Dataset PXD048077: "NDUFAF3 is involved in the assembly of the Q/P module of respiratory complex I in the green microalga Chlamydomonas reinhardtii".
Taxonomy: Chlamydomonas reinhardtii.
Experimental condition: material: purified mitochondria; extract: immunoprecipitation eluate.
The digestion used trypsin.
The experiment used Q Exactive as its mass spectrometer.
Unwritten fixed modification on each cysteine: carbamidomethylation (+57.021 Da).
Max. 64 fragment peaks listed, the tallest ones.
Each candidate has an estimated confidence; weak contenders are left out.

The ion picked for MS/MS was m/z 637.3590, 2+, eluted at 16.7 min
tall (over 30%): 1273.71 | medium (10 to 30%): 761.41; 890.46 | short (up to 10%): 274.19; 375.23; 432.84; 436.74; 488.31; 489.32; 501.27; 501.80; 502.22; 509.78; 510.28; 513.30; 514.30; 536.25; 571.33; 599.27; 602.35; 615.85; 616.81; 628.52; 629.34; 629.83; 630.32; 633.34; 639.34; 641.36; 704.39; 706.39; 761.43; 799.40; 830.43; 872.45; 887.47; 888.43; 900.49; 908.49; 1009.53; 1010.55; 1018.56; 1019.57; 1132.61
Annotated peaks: 274.19 is y2 | 375.23 is y3 | 488.31 is y4 | 501.27 is y9-NH3^2+ | 509.78 is y9^2+ | 513.30 is b5 | 639.34 is b7-H2O | 704.39 is y6 | 761.41 is y7 | 872.45 is y8-H2O | 890.46 is y8 | 1018.56 is y9 | 1273.71 is precursor
Suggested sequence: AAIKEGSELTVR, confident, 99%
Elemental formula: C54H96N16O19
Protein's organism: Chlamydomonas reinhardtii
Residues whose order the peaks leave open: A1-I3, S7-E8, V11-R12